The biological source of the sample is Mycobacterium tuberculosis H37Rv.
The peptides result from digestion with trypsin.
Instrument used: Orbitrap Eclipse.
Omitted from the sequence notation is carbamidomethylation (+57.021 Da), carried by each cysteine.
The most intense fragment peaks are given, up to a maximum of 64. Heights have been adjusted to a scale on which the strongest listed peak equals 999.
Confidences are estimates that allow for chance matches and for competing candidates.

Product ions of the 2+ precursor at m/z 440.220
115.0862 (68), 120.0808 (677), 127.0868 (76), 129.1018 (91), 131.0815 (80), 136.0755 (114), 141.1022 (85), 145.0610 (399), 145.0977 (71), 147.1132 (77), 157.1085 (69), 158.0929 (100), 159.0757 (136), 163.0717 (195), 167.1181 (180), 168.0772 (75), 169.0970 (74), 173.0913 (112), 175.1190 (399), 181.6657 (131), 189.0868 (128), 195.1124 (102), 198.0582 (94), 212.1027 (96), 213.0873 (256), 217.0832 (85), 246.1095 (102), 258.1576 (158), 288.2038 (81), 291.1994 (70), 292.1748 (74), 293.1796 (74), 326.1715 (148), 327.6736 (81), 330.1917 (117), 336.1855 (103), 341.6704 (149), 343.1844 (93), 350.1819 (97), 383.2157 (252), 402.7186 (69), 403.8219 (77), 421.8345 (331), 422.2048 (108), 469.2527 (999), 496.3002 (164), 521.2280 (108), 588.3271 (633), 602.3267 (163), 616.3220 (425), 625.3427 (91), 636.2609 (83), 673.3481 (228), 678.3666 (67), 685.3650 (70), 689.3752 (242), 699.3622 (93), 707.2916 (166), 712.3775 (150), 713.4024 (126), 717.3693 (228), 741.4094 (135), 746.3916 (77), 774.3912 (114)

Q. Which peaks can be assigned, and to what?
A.
120.0808 → imm F
145.0610 → y2-H2O
163.0717 → y2
246.1095 → y3-H2O
258.1576 → b2
350.1819 → b6-H2O++
469.2527 → b4
588.3271 → a5
616.3220 → b5
689.3752 → a6
699.3622 → b6-H2O
717.3693 → b6
746.3916 → a7
774.3912 → b7

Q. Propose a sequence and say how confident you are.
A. RTPNFTGS
Probability correct: 99%

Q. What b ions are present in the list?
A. b2, b4, b5, b6 and b7.

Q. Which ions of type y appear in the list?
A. y2.

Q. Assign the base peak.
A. m/z 469.2527, ion b4, the first 4 residues (RTPN), charge 1+.

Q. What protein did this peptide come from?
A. Probable enoyl-CoA hydratase EchA11 (Enoyl hydrase) (Unsaturated acyl-CoA hydratase) (Crotonase) (echA11, O06541), residues 261 to 268.